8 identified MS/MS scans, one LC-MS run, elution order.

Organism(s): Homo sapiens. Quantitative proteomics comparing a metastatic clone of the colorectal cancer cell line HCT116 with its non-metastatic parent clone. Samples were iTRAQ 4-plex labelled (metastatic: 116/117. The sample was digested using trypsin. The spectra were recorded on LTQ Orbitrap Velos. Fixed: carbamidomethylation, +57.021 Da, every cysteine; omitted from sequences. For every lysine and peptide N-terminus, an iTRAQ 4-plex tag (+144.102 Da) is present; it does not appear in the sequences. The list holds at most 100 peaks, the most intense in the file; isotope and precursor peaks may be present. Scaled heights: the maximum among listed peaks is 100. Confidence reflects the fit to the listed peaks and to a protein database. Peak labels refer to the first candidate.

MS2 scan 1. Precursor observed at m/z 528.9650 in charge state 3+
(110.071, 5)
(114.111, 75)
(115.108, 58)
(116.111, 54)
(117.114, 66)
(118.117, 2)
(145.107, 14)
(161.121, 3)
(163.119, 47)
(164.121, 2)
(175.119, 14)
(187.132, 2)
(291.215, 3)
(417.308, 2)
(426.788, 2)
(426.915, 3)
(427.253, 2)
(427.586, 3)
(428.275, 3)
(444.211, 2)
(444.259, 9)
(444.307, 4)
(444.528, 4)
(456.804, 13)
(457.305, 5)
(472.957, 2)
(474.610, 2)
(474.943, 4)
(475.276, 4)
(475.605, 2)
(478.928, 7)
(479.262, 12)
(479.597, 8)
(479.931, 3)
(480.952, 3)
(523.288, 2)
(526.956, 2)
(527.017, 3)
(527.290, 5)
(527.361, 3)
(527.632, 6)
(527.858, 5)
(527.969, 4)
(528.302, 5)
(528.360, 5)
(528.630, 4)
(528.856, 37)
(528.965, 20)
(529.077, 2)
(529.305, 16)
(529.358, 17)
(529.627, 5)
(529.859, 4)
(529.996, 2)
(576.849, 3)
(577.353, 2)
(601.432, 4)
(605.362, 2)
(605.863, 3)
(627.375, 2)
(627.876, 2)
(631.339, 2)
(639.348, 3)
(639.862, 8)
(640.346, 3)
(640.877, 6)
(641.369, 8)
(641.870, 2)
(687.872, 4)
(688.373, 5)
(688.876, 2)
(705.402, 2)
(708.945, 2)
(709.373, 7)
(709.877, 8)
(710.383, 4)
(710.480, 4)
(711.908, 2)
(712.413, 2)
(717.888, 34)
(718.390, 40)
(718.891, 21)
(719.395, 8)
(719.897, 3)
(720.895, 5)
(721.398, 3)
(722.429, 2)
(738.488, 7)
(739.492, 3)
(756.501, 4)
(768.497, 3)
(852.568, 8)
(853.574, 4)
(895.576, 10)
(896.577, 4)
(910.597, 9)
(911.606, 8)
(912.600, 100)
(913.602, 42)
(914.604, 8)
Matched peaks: y1 +R (175.119), b1 +K (417.308), b7++ (576.849), b8++ +E (641.369), prec-NH3+++ (523.288), prec+++ (528.965), immonium H (110.071), reporter ion (114.111), reporter ion (115.108), reporter ion (116.111), reporter ion (117.114), reporter ion isotope (118.117), b7++ isotope (577.353), b8++ isotope (641.870)
Candidate: KHGGPKDEER
ID confidence: 90%
Next best: none
Protein: Superoxide dismutase [Cu-Zn] (SOD1, P00441)
Measured neutral mass: 1583.873 Da

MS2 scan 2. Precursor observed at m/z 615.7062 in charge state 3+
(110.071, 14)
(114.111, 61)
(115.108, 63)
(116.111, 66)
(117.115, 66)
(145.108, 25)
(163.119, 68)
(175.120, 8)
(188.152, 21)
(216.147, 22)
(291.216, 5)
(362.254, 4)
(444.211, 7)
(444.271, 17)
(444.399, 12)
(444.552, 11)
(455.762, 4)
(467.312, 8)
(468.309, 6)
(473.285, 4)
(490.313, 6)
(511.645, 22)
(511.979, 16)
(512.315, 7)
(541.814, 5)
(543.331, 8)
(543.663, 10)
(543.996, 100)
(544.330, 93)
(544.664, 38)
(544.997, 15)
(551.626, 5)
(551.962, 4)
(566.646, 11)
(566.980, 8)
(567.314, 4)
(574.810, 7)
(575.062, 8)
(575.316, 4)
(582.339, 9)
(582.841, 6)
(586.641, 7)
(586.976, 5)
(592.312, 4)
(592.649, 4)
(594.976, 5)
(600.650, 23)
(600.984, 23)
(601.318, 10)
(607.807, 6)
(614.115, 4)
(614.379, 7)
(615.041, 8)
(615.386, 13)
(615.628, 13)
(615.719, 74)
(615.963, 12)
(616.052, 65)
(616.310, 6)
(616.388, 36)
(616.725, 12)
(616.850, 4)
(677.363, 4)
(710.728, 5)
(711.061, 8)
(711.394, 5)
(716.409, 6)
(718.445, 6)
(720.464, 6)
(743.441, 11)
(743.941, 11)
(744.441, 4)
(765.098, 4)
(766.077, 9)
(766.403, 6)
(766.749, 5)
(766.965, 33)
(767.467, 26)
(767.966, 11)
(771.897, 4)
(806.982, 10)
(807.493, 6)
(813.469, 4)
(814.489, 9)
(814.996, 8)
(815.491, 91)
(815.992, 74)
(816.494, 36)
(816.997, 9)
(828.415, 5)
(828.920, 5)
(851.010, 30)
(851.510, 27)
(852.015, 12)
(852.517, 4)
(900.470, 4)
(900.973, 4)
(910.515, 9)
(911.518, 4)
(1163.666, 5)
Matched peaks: y1 +K (291.216), y2 +A (362.254), y3 +Q (490.313), y5 +PE (716.409), y6 +P (813.469), y7 +P (910.515), y7++ (455.762), y9 +PR (1163.666), y9++ (582.339), y10++ +K (718.445), y11++ +P (766.965), y11+++ (511.645), y12++ +P (815.491), y12+++ (543.996), b1 +A (216.147), b6++ (468.309), y3-NH3 (473.285), y12-NH3++ (806.982), a1 (188.152), internal PPK (467.312), internal PPKPR (720.464), reporter ion (114.111), reporter ion (115.108), reporter ion (116.111), reporter ion (117.115), y11+++ isotope (511.979), y11+++ 2nd isotope (512.315), y12+++ isotope (544.330), y12+++ 2nd isotope (544.664), y12+++ 3rd isotope (544.997), y9++ isotope (582.841), y11++ isotope (767.467), y11++ 2nd isotope (767.966), y12++ isotope (815.992), y12++ 2nd isotope (816.494), y12++ 3rd isotope (816.997), y7 isotope (911.518)
Candidate: APPKPRPPPEQAK
ID confidence: 99%
Next best: none
Protein: Probable helicase with zinc finger domain (HELZ, P42694)
Measured neutral mass: 1844.097 Da

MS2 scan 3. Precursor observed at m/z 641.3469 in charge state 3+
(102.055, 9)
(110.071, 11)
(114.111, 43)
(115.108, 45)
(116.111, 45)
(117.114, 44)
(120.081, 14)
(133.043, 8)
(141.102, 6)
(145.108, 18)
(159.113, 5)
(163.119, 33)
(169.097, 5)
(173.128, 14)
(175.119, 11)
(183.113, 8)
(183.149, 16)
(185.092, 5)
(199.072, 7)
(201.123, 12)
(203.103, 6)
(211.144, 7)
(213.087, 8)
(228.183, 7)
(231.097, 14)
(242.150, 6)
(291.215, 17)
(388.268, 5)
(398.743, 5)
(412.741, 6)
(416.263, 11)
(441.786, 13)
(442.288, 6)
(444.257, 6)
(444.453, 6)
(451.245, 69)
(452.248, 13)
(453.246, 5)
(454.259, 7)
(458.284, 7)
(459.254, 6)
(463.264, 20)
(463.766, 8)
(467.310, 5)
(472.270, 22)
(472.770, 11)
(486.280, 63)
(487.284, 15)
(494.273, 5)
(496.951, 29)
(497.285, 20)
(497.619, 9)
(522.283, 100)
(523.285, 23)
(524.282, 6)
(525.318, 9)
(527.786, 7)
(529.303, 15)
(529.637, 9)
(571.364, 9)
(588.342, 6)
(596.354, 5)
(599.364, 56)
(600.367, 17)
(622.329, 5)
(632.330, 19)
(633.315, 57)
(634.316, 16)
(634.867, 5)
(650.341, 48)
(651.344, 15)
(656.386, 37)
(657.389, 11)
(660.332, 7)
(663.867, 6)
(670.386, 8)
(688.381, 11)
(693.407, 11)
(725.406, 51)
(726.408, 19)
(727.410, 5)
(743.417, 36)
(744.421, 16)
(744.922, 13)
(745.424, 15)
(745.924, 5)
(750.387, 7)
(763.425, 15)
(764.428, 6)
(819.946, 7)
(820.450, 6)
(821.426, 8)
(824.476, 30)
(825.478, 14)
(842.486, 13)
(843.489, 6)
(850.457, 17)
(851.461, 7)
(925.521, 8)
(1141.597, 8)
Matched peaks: y1 +K (291.215), y2 +C (451.245), y3 +A (522.283), y4 +Q (650.341), y5 +L (763.425), y6 +S (850.457), b3 +VNQ (486.280), b4 +I (599.364), b5 +G (656.386), b6 +S (743.417), b7 +V (842.486), y4-H2O (632.330), y4-NH3 (633.315), b6-H2O (725.406), b7-H2O (824.476), b8-H2O (925.521), b10-H2O (1141.597), a3 (458.284), internal VT-CO (173.128), internal VT-H2O (183.113), internal VT (201.123), internal TE-CO (203.103), internal TE-H2O (213.087), internal TE (231.097), internal QI (242.150), immonium E (102.055), immonium C(cam) (133.043), cleaved tag (145.108), reporter ion (114.111), reporter ion (115.108), reporter ion (116.111), reporter ion (117.114), y2 isotope (452.248), b3 isotope (487.284), y3 isotope (523.285), b4 isotope (600.367), y4-NH3 isotope (634.316), y4 isotope (651.344), b5 isotope (657.389), b6-H2O isotope (726.408), b6-H2O 2nd isotope (727.410), b6 isotope (744.421), b6 2nd isotope (745.424), y5 isotope (764.428), b7-H2O isotope (825.478), b7 isotope (843.489), y6 isotope (851.461)
Candidate: VNQIGSVTESLQACK
ID confidence: 90%
Next best: VNQIGSVTESIQACK 5%
Measured neutral mass: 1921.019 Da

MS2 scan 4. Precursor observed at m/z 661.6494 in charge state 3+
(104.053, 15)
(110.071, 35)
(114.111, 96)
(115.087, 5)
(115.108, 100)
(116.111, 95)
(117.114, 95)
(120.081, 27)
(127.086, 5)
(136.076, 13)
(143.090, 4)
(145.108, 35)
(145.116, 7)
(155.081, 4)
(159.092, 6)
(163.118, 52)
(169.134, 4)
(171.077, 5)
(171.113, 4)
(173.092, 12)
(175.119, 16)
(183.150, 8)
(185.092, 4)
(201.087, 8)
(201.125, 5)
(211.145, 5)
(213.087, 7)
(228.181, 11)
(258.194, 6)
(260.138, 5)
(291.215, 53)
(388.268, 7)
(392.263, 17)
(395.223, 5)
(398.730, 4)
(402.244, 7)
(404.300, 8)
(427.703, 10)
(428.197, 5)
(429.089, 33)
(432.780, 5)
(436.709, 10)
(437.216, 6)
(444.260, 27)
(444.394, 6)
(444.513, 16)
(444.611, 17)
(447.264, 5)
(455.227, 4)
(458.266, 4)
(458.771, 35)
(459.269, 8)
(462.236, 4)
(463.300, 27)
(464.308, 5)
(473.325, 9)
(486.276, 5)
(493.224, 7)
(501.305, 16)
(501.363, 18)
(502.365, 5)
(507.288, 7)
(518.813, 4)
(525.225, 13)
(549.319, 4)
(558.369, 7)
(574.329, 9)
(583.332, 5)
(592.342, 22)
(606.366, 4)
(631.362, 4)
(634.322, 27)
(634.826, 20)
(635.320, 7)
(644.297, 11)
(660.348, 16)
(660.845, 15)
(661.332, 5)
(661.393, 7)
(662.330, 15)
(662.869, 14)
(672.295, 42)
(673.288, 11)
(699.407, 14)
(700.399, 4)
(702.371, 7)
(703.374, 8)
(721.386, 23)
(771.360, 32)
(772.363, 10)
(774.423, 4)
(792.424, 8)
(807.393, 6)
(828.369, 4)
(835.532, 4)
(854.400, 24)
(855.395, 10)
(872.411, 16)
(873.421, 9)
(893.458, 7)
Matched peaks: y1 +K (291.215), y2 +T (392.263), y3 +A (463.300), y4 +E (592.342), y5 +E (721.386), y6 +A (792.424), b3 +CYG (525.225), b4 +F (672.295), b5 +V (771.360), b6 +T (872.411), y4-H2O (574.329), y5-H2O (703.374), b6-H2O (854.400), a4 (644.297), immonium M (104.053), immonium F (120.081), immonium Y (136.076), reporter ion (114.111), reporter ion (115.108), reporter ion (116.111), reporter ion (117.114), y3 isotope (464.308), b5 isotope (772.363), b6 isotope (873.421)
Candidate: CYGFVTMSTAEEATK
ID confidence: 90%
Next best: none
Protein: Scaffold attachment factor B1 (SAFB, Q15424)
Measured neutral mass: 1981.926 Da

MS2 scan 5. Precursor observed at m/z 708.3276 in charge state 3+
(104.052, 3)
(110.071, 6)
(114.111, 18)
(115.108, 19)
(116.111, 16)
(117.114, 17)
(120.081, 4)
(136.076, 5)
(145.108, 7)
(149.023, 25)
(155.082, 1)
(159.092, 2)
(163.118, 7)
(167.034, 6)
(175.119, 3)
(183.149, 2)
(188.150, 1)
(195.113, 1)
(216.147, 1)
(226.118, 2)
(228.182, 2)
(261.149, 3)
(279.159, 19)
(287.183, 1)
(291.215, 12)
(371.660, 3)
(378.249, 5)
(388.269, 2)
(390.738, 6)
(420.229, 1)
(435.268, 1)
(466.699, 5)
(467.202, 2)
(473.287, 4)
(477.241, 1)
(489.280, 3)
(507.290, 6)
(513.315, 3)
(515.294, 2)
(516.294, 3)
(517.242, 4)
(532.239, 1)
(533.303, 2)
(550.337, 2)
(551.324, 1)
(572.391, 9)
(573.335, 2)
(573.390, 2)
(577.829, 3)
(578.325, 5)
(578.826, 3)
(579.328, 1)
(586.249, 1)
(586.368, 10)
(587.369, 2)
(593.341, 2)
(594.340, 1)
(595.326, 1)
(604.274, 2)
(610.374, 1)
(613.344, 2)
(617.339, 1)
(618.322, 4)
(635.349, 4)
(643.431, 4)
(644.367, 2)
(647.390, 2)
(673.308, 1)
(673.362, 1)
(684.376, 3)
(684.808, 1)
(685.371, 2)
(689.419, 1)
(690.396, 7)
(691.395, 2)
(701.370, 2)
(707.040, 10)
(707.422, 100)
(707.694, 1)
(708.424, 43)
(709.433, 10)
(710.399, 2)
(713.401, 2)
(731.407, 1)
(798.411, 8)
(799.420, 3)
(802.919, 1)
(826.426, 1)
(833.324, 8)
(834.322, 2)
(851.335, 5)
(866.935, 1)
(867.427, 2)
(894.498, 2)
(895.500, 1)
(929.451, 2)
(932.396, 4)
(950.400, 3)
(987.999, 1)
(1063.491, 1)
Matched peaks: y1 +K (291.215), y2 +S (378.249), y3 +E (507.290), y4 +Q (635.349), y5 +Y (798.411), y6 +M (929.451), b1 +A (216.147), b4 +DGE (517.242), b5 +S (604.274), b7 +CS (851.335), b8 +V (950.400), b9 +L (1063.491), y3-H2O (489.280), y4-H2O (617.339), y4-NH3 (618.322), b7-H2O (833.324), b8-H2O (932.396), a1 (188.150), immonium M (104.052), immonium Y (136.076), cleaved tag (145.108), reporter ion (114.111), reporter ion (115.108), reporter ion (116.111), reporter ion (117.114), y5 isotope (799.420), b7-H2O isotope (834.322)
Candidate: ADGESCSVLMMYQESK
ID confidence: 99%
Next best: none
Protein: Antithrombin-III (SERPINC1, P41361)
Measured neutral mass: 2121.961 Da

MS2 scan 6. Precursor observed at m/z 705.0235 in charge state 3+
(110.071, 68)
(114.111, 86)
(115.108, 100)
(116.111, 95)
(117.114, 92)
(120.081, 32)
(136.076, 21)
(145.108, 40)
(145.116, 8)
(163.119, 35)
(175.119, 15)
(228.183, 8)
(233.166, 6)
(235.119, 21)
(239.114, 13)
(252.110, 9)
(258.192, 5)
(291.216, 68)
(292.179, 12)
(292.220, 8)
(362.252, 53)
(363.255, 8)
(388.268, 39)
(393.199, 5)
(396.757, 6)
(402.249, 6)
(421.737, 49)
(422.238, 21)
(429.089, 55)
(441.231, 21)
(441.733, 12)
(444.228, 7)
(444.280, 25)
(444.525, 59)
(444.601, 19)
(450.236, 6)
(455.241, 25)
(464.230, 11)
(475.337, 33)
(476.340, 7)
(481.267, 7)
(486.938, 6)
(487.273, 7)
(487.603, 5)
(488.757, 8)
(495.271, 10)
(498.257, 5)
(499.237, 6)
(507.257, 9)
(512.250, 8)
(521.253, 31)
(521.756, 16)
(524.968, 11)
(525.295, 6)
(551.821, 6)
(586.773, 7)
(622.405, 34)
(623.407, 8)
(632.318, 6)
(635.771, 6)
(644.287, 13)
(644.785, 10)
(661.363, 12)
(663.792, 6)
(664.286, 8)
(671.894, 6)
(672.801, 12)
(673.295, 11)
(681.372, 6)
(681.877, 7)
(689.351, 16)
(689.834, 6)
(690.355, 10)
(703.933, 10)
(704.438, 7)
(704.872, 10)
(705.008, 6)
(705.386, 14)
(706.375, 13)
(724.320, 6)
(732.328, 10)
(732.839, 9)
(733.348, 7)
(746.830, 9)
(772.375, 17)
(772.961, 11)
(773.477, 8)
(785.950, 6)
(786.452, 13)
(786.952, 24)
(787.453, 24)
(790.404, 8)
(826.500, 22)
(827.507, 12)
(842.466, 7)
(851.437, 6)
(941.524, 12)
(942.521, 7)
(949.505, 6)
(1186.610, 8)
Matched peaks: y1 +K (291.216), y2 +A (362.252), y3 +I (475.337), y4 +F (622.405), y6 +GF (826.500), y7 +D (941.524), y9 +NM (1186.610), b1 +F (292.179), b2 +Y (455.241), b4 +PH (689.351), b5 +T (790.404), b6++ +H (464.230), b7++ +N (521.253), b8++ +M (586.773), b9++ +D (644.287), b10++ +G (672.801), y12-H2O++ (772.375), b7-H2O++ (512.250), b9-NH3++ (635.771), b10-H2O++ (663.792), b10-NH3++ (664.286), a4 (661.363), internal PH (235.119), internal HT (239.114), internal HN (252.110), immonium H (110.071), immonium F (120.081), immonium Y (136.076), reporter ion (114.111), reporter ion (115.108), reporter ion (116.111), reporter ion (117.114), y1 isotope (292.220), y2 isotope (363.255), y3 isotope (476.340), b7++ isotope (521.756), y4 isotope (623.407), b9++ isotope (644.785), b4 isotope (690.355), y6 isotope (827.507), y7 isotope (942.521)
Candidate: FYPHTHNMDGFFIAK
ID confidence: 99%
Next best: none
Protein: 28S rRNA (cytosine(4447)-C(5))-methyltransferase (NOP2, P46087)
Measured neutral mass: 2112.049 Da

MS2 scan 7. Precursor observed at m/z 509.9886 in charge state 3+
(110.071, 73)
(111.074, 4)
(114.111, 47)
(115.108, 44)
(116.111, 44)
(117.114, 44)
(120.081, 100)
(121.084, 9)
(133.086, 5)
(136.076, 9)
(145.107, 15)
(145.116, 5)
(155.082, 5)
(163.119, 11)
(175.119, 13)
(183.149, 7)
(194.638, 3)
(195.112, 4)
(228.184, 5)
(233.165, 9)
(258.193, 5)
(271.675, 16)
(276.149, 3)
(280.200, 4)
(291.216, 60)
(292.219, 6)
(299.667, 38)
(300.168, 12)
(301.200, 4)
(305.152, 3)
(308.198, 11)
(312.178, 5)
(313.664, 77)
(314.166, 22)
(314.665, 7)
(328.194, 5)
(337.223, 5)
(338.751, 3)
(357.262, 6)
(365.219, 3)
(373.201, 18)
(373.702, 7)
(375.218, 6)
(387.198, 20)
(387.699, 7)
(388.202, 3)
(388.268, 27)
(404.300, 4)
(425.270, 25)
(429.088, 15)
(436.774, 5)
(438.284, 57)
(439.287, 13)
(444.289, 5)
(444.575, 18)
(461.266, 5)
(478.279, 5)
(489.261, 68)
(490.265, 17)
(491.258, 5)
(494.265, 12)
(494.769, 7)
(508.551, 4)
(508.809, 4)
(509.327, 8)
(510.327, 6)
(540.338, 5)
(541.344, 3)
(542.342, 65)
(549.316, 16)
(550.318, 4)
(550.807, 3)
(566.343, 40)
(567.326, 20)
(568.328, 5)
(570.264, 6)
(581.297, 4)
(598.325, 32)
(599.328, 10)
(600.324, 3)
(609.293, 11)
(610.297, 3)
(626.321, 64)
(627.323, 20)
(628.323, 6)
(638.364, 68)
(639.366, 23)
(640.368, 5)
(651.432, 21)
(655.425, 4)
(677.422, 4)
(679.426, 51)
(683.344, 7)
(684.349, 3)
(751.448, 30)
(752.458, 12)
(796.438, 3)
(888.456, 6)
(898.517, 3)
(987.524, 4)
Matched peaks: y1 +K (291.216), y2 +P (388.268), y2++ (194.638), y4 +PG (542.342), y4++ (271.675), y5 +L (655.425), y7++ +PP (425.270), b1 +L (258.193), b5 (566.343), b6 +L (679.426), a6 (651.432), internal LPP (308.198), internal PPGL (365.219), reporter ion (114.111), reporter ion (115.108), reporter ion (116.111), reporter ion (117.114), y1 isotope (292.219)
Candidate: LGPPGLPPLPGPK
ID confidence: 99%
Next best: none
Protein: Isoform 5 of Splicing factor 1 (SF1, Q15637-5)
Measured neutral mass: 1526.944 Da

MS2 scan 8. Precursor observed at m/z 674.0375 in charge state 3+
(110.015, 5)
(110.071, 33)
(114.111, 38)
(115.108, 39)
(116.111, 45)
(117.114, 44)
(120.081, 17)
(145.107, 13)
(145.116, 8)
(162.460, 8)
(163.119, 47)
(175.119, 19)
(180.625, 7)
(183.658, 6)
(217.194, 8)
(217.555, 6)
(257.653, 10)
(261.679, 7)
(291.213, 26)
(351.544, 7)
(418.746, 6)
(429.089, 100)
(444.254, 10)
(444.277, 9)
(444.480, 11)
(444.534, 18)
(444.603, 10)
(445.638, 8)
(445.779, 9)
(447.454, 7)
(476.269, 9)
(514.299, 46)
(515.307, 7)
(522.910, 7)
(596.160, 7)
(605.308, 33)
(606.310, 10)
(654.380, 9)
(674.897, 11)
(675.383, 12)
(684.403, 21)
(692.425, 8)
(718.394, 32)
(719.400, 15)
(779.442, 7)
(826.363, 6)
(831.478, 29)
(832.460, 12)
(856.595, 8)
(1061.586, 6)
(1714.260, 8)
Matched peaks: y1 +R (175.119), y4 +PIE (514.299), y4++ (257.653), y6 +GI (684.403), b3 +M(ox)AL (476.269), b4 +E (605.308), b5 +L (718.394), b6 +L (831.478), immonium F (120.081), reporter ion (114.111), reporter ion (115.108), reporter ion (116.111), reporter ion (117.114), y4 isotope (515.307), b4 isotope (606.310), b5 isotope (719.400)
Candidate: M(ox)ALELLTQEFGIPIER
ID confidence: 90%
Next best: none
Protein: Alanine--tRNA ligase, cytoplasmic (AARS1, P49588)
Measured neutral mass: 2019.091 Da